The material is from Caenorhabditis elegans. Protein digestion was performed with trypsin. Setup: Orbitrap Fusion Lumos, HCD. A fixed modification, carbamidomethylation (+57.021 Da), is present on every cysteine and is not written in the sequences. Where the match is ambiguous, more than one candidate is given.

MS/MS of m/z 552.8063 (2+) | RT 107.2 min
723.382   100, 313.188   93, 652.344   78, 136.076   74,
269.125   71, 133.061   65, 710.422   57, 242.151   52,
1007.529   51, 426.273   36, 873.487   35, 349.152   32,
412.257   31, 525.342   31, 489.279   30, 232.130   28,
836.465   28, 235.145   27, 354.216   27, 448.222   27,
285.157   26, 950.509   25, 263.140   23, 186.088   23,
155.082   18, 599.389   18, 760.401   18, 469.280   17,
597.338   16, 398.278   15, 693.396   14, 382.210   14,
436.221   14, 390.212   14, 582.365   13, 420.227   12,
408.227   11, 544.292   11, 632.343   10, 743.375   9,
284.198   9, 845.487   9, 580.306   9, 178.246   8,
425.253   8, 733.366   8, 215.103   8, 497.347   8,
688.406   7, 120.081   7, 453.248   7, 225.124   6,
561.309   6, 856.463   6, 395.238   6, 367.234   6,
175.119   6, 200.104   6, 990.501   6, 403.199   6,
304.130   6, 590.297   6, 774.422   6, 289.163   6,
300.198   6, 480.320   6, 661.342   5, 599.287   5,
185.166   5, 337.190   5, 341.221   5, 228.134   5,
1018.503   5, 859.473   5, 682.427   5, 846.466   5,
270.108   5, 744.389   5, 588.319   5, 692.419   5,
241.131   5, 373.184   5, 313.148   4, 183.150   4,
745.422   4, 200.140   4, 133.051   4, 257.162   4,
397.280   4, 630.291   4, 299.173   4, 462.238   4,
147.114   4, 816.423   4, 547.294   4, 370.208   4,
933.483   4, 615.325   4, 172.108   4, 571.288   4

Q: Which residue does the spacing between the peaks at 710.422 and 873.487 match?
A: A gap of 163.065 fits tyrosine (Y), residue mass 163.063.

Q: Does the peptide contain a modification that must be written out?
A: Nope.

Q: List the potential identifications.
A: {"IQAIVGQYVN": "99%"}

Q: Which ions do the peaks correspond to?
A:
* 133.061 = y1
* 136.076 = imm(Y)
* 215.103 = y2-NH3
* 225.124 = b2-NH3
* 232.130 = y2
* 242.151 = b2
* 284.198 = AIV internal
* 285.157 = VGQ internal
* 313.188 = b3
* 341.221 = AIVG internal
* 349.152 = GQY internal
* 398.278 = a4
* 412.257 = QAIV internal
* 426.273 = b4
* 448.222 = VGQY internal
* 497.347 = a5
* 525.342 = b5
* 544.292 = precursor-NH3^2+
* 582.365 = b6
* 682.427 = a7
* 692.419 = b7-H2O
* 693.396 = b7-NH3
* 710.422 = b7
* 845.487 = a8
* 856.463 = b8-NH3
* 873.487 = b8